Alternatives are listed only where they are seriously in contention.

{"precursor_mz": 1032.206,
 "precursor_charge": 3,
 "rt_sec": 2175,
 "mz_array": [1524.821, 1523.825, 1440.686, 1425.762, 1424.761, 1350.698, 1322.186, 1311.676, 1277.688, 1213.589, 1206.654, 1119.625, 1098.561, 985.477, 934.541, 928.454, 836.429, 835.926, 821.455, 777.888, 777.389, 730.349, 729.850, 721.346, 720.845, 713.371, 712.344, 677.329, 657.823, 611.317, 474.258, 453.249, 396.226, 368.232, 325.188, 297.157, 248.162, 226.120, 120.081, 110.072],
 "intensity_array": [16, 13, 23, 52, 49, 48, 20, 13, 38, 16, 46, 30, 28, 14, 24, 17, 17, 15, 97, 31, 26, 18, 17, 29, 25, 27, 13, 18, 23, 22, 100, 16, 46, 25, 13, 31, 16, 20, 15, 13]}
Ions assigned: imm(H) (110.072) | imm(F) (120.081) | b3 (226.120) | y2 (248.162) | b4 (297.157) | PGAV internal (325.188) | a5 (368.232) | b5 (396.226) | b6 (453.249) | y4 (474.258) | y5 (611.317) | b8 (713.371) | y7 (821.455) | b10 (928.454) | y8 (934.541) | b11 (985.477) | b12 (1098.561) | y10 (1119.625) | y11 (1206.654) | b13 (1213.589) | y12 (1277.688) | b28-18(2+) (1350.698) | y13 (1424.761) | y13 13C (1425.762) | b16-18 (1440.686) | y14 (1523.825) | y14 13C (1524.821)
Likeliest peptide: APGAVGPYSQGIDTGSLVFASGQLPLHPETK - 75%; PAGAVGPYSQGIDTGSLVFASGQLPLHPETK - 20%
These differ by one swap of neighbours.
Measured neutral mass: 3093.596 Da

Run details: Organisms in this study: Nitratidesulfovibrio vulgaris str. Hildenborough and Methanococcus maripaludis S2. Experimental condition: material: whole cells; medium: CCMA medium, anaerobic, 37 °C; time: stationary phase. Digestion was done with trypsin. Mass spectrometer: Orbitrap Exploris 480. Fragmentation method: HCD.